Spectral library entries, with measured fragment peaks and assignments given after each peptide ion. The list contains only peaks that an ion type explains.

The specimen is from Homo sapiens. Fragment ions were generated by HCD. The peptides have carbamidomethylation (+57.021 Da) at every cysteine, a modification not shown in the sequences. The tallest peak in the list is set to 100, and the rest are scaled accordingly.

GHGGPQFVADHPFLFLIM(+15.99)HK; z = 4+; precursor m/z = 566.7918
195.087	49	b2+
217.133	17	internal PF-CO
226.117	18	internal PQ
245.128	13	internal PF
266.160	16	y2-H2O+
284.169	55	y2+
309.128	53	b4+
324.126	19	internal ADH
367.206	18	y3-CH4SO+
431.202	36	y3+
480.289	16	y4-CH4SO+
516.226	13	b6-H2O+
534.238	100	b6+
544.288	21	y4+
657.372	15	y5+
674.312	21	b13++
742.890	15	y12++
804.439	16	y6+
1097.651	21	y9-CH4SO+
1161.635	38	y9+
Reliability: confident, 99%